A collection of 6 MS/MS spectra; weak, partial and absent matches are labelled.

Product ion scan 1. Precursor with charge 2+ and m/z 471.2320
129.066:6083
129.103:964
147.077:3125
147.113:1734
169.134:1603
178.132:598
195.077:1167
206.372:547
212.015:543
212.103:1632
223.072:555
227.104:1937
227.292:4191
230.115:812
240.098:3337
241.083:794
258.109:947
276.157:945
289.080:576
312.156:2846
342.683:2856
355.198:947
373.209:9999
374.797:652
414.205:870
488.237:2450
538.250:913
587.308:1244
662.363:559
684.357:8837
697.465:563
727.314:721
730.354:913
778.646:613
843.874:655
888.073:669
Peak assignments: {"373.209": "y3", "684.357": "y6", "240.098": "b2-H2O", "342.683": "y6²⁺", "312.156": "int PVD", "488.237": "y4", "227.104": "int PE", "147.113": "y1", "587.308": "y5", "129.103": "y1-H2O", "258.109": "b2", "355.198": "y3-H2O", "276.157": "y2", "538.250": "int PVDPE", "230.115": "a2", "241.083": "b2-NH3"}
Best match: EQPVDPEK - 0.98
Modified residues: none
Measured neutral mass: 940.449 Da

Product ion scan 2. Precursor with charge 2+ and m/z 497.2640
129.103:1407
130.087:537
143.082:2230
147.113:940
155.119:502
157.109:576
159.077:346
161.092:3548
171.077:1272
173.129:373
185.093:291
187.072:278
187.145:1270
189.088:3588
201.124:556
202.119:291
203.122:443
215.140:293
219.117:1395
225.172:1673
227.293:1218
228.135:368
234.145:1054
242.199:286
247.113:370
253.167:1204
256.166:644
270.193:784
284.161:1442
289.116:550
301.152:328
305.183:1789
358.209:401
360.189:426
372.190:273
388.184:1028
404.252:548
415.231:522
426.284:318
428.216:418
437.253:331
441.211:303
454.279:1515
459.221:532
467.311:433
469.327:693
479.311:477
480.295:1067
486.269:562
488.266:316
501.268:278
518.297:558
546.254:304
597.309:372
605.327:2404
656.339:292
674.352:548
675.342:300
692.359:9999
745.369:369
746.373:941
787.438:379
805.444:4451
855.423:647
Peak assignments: {"692.359": "y7", "805.444": "y8", "189.088": "b2", "161.092": "a2", "284.161": "b3-H2O", "129.103": "y1-H2O", "171.077": "b2-H2O", "187.145": "int TL-CO", "234.145": "y2", "147.113": "y1", "201.124": "int LS", "289.116": "int NSS", "674.352": "y7-H2O", "130.087": "y1-NH3", "787.438": "y8-H2O", "173.129": "int LS-CO", "215.140": "int TL", "372.190": "int LSGN"}
Best match: STLLSGNSSK - 0.65 / another sequence or form - 0.35
Measured neutral mass: 992.513 Da

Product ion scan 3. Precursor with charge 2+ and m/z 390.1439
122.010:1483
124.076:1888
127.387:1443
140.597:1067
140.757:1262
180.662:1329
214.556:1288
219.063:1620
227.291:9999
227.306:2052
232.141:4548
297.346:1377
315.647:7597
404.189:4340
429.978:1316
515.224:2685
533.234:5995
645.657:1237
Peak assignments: none made
Best match: not identified
Measured neutral mass: 778.273 Da

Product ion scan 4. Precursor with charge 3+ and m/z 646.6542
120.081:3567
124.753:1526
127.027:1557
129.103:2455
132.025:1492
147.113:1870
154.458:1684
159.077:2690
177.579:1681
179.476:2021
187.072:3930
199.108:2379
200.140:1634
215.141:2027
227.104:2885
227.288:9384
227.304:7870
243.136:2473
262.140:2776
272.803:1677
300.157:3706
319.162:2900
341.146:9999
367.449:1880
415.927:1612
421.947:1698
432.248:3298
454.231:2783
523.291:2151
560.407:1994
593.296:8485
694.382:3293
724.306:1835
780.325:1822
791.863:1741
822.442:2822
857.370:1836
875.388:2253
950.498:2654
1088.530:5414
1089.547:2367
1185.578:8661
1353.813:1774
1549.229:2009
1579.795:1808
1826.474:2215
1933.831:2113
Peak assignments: {"300.157": "b3", "432.248": "y4", "694.382": "y6", "319.162": "y3", "822.442": "y7", "262.140": "y2", "950.498": "y8", "243.136": "b2", "129.103": "y1-H2O", "875.388": "b8", "523.291": "y9-H2O²⁺", "215.141": "a2", "147.113": "y1", "857.370": "b8-H2O"}
Best match: IEGLMDSELQQYVIGDK - 0.99
Modified residues: none
Measured neutral mass: 1936.941 Da

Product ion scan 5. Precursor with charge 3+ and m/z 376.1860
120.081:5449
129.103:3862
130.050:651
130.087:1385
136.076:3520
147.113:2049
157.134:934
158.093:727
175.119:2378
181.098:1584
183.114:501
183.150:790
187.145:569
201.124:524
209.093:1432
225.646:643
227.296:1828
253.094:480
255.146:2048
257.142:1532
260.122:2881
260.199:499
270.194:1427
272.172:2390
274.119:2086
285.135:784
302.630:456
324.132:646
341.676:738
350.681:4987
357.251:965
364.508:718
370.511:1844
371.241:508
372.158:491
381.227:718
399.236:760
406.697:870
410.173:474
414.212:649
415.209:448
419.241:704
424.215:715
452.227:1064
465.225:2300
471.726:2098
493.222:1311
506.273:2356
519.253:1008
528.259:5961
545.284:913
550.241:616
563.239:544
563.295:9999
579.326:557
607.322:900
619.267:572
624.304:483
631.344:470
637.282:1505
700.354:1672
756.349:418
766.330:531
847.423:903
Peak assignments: none made
Best match: unidentified
Measured neutral mass: 1125.536 Da

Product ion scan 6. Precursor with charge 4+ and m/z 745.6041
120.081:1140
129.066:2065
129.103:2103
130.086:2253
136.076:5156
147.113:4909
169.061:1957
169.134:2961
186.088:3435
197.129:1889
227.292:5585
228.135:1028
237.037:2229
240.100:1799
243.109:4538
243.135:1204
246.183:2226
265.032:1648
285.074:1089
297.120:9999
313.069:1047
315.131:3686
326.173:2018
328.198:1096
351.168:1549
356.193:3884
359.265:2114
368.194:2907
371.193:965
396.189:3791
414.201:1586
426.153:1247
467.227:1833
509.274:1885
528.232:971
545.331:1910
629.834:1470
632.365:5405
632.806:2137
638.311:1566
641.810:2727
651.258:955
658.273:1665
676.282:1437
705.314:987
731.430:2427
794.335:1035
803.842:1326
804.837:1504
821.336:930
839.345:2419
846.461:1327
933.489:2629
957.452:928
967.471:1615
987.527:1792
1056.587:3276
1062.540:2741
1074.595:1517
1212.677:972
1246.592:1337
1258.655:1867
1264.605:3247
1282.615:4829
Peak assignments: none made
Best match: none found
Measured neutral mass: 2978.387 Da

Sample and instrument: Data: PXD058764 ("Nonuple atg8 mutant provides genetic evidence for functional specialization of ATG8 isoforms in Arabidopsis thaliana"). Species sampled: Arabidopsis thaliana. The sample: strain: Col-0; material: seedlings, 7-day-old; extract: streptavidin pull-down of biotinylated proteins, on-bead trypsin digest. Peptides were generated by digestion with trypsin. MS2 spectra: HCD, acquired on Orbitrap Exploris 480.